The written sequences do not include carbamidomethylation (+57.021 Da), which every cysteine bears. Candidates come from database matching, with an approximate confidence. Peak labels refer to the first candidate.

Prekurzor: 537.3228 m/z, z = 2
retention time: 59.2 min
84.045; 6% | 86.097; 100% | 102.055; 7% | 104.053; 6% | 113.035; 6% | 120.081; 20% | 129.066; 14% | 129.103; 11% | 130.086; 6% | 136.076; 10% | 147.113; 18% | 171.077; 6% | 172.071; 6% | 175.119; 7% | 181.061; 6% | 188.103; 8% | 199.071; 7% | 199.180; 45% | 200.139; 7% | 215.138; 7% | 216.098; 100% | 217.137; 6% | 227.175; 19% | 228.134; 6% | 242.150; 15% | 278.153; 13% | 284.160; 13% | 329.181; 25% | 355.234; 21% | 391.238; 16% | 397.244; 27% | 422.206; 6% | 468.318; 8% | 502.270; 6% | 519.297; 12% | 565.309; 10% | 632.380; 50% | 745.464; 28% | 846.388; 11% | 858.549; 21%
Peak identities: y1 +K = 147.113, y2 +M = 278.153, y3 +L = 391.238, y4 +Q = 519.297, y5 +L = 632.380, y6 +I = 745.464, y7 +L = 858.549, b2 +TN = 216.098, b3 +L = 329.181, y1-H2O = 129.103, y1-NH3 = 130.086, y4-NH3 = 502.270, b2-NH3 = 199.071, a2 = 188.103, internal LI-CO = 199.180, internal NL-CO = 200.139, internal LI = 227.175, internal NL = 228.134, internal LQ = 242.150, internal ILQ = 355.234, internal LILQ = 468.318, imm Q-NH3 = 84.045, imm L/I = 86.097, imm M = 104.053
Peptide candidates:
1) TNLILQLMK (confident)
Mass error: -0.4 ppm; Measured neutral mass: 1072.631 Da

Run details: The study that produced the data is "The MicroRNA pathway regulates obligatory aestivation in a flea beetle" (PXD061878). Material from Psylliodes chrysocephalus was analysed. Recorded for this sample: material: whole body, adult females (pool of 4). The protease used was trypsin. The measurements used Q Exactive as the mass spectrometer and HCD for fragmentation.